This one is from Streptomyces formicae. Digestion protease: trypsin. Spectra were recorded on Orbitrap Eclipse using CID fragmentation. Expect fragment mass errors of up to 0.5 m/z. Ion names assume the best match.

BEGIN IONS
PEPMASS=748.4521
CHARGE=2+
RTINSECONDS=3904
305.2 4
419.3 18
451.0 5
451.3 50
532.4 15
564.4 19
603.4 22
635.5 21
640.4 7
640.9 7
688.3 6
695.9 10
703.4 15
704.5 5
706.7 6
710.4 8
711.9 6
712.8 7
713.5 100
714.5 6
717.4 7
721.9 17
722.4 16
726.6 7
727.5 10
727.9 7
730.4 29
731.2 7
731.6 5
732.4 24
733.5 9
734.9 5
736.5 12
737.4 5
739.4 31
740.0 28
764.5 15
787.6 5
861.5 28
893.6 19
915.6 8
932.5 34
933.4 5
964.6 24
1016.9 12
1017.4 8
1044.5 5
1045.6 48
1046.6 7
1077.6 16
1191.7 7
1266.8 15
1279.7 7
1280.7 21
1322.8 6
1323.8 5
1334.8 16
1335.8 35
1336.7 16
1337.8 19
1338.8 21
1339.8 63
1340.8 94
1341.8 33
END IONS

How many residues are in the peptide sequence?
Its length is 8 residues.

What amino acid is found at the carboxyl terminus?
Lysine, written K.

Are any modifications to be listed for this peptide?
Yes, it has a TMTpro tag on the N-terminus and a TMTpro tag on K8.

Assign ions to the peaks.
y1 = 451.3 | b7 = 1045.6 | b6 = 932.5 | parent-H2O^2 = 739.4 | b5 = 861.5 | y6 = 964.6 | b4 = 732.4 | b3 = 603.4 | y3 = 635.5 | y2 = 564.4 | y5 = 893.6 | b1 = 419.3 | y7 = 1077.6 | b2 = 532.4 | y4 = 764.5 | b4+i = 733.5 | b7+i = 1046.6 | b6+i = 933.4

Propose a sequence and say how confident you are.
[+304.2071]-NLAEEAIK[+304.2071] [very high]

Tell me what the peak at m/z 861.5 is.
Identity of m/z 861.5: b5 - the first 5 residues (NLAEE), charge 1+.

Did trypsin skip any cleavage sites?
Zero missed sites.